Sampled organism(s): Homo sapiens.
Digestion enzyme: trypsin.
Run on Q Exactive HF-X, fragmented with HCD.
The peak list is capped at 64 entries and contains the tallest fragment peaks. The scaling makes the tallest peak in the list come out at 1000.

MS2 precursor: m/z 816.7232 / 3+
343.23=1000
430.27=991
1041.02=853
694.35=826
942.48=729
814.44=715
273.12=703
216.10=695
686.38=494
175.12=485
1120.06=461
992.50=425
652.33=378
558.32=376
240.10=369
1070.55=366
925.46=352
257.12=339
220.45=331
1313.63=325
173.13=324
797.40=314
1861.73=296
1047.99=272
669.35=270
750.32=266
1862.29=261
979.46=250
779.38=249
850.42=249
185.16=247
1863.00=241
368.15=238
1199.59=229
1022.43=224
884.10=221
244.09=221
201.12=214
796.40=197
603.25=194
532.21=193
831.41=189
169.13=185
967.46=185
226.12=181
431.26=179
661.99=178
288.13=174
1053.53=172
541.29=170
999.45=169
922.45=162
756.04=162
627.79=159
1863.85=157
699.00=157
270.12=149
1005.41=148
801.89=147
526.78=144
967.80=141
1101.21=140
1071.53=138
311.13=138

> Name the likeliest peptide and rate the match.
TNGMQAFSQGLNEQQQQQSPVK
Match confidence: 99%

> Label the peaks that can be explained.
y3	343.23
y4	430.27
y5	558.32
y6	686.38
y7	814.44
y8	942.48
y9	1070.55
y10	1199.59
y11	1313.63
b2	216.10
b3	273.12
b5	532.21
b6	603.25
b7	750.32
b10	1022.43
y5-NH3	541.29
y6-NH3	669.35
y7-NH3	797.40
y8-NH3	925.46
y9-NH3	1053.53
y9-H2O(2+)	526.78
b10-NH3	1005.41
internal NE	244.09
internal QQ	257.12

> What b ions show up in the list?
b2, b3, b5, b6, b7 and b10.